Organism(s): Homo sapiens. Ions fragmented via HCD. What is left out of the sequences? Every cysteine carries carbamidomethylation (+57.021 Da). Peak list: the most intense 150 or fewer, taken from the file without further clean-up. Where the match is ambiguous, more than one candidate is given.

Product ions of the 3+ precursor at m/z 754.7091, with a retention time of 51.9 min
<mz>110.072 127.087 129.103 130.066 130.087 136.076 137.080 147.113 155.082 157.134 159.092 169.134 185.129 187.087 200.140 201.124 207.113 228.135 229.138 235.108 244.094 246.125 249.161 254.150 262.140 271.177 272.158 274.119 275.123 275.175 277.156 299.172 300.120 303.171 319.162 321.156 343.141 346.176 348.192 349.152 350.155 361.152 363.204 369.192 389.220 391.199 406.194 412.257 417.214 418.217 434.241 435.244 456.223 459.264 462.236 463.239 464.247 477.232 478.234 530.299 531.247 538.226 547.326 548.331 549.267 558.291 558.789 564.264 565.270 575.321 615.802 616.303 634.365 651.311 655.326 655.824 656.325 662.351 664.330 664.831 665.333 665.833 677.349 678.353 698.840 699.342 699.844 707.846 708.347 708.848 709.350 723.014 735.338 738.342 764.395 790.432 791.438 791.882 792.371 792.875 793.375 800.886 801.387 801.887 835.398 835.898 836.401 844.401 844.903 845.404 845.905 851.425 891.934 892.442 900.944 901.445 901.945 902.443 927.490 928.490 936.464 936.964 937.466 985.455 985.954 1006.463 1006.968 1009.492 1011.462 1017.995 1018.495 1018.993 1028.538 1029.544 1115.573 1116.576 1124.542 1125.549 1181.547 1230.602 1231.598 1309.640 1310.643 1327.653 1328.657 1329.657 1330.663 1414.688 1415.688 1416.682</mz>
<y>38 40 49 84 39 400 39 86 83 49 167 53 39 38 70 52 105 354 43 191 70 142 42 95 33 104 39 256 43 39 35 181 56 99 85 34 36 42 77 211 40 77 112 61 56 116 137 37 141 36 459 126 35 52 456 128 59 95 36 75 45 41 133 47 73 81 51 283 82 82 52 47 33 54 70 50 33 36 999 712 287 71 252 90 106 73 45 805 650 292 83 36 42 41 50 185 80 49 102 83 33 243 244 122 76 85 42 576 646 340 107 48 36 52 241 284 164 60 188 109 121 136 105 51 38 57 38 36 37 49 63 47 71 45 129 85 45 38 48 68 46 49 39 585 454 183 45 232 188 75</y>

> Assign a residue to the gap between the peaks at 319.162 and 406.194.
The gap equals 87.032 and corresponds to serine (S), which has a residue mass of 87.032.

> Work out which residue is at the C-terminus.
K, lysine.

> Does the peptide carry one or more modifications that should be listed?
No, there is none to report.

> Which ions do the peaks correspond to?
110.072 -> imm(H), 129.103 -> y1-H2O, 130.087 -> y1-NH3, 136.076 -> imm(Y), 137.080 -> imm(Y) iso1, 147.113 -> y1, 157.134 -> internal-AI-CO, 159.092 -> imm(W), 185.129 -> internal-AI, 200.140 -> a3, 201.124 -> internal-IS, 207.113 -> internal-YA-CO, 228.135 -> b3, 229.138 -> b3 iso1, 235.108 -> internal-YA, 249.161 -> internal-IY-CO, 262.140 -> y2, 274.119 -> y6-NH3++, 277.156 -> internal-IY, 300.120 -> internal-SPD, 319.162 -> y3, 343.141 -> internal-SWS-H2O, 348.192 -> internal-IYA, 361.152 -> internal-SWS, 363.204 -> a4, 391.199 -> b4, 406.194 -> y4, 434.241 -> a5, 435.244 -> a5 iso1, 462.236 -> b5, 463.239 -> b5 iso1, 464.247 -> b5 iso2, 477.232 -> y5, 478.234 -> y5 iso1, 538.226 -> internal-PDSTH, 547.326 -> a6, 548.331 -> a6 iso1, 558.291 -> y11++, 558.789 -> y11++ iso1, 564.264 -> y6, 565.270 -> y6 iso1, 575.321 -> b6, 615.802 -> y12++, 616.303 -> y12++ iso1, 651.311 -> internal-PDSTHL, 655.326 -> y13-H2O++, 655.824 -> y13-H2O++ iso1, 656.325 -> y13-H2O++ iso2, 662.351 -> b7, 664.330 -> y13++, 664.831 -> y13++ iso1, 665.333 -> y13++ iso2, 665.833 -> y13++ iso3, 677.349 -> y7, 678.353 -> y7 iso1, 698.840 -> y14-H2O++, 699.342 -> y14-H2O++ iso1, 699.844 -> y14-H2O++ iso2, 707.846 -> y14++, 708.347 -> y14++ iso1, 708.848 -> y14++ iso2, 709.350 -> y14++ iso3, 790.432 -> y8, 791.438 -> y8 iso1, 791.882 -> y15-H2O++, 792.371 -> y15-NH3++, 792.875 -> y15-NH3++ iso1, 793.375 -> y15-NH3++ iso2, 800.886 -> y15++, 801.387 -> y15++ iso1, 801.887 -> y15++ iso2, 835.398 -> y16-H2O++, 835.898 -> y16-H2O++ iso1, 836.401 -> y16-H2O++ iso2, 844.401 -> y16++, 844.903 -> y16++ iso1, 845.404 -> y16++ iso2, 845.905 -> y16++ iso3, 891.934 -> y17-H2O++, 892.442 -> y17-H2O++ iso1, 900.944 -> y17++, 901.445 -> y17++ iso1, 901.945 -> y17++ iso2, 902.443 -> y17++ iso3, 927.490 -> y9, 928.490 -> y9 iso1, 936.464 -> y18++, 936.964 -> y18++ iso1, 937.466 -> y18++ iso2, 1017.995 -> y19++, 1018.495 -> y19++ iso1, 1018.993 -> y19++ iso2, 1028.538 -> y10, 1029.544 -> y10 iso1, 1115.573 -> y11, 1116.576 -> y11 iso1, 1230.602 -> y12, 1231.598 -> y12 iso1, 1309.640 -> y13-H2O, 1310.643 -> y13-H2O iso1, 1327.653 -> y13, 1328.657 -> y13 iso1, 1329.657 -> y13 iso2, 1330.663 -> y13 iso3, 1414.688 -> y14, 1415.688 -> y14 iso1, 1416.682 -> y14 iso2

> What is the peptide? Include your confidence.
- GGIYAISWSPDSTHLLSASGDK (very strong, 99%)

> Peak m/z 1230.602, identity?
What appears at m/z 1230.602 is y12, namely the last 12 residues (DSTHLLSASGDK), charge 1+.

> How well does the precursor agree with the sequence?
Against the calculated m/z of 754.7061, the error is +4.0 ppm.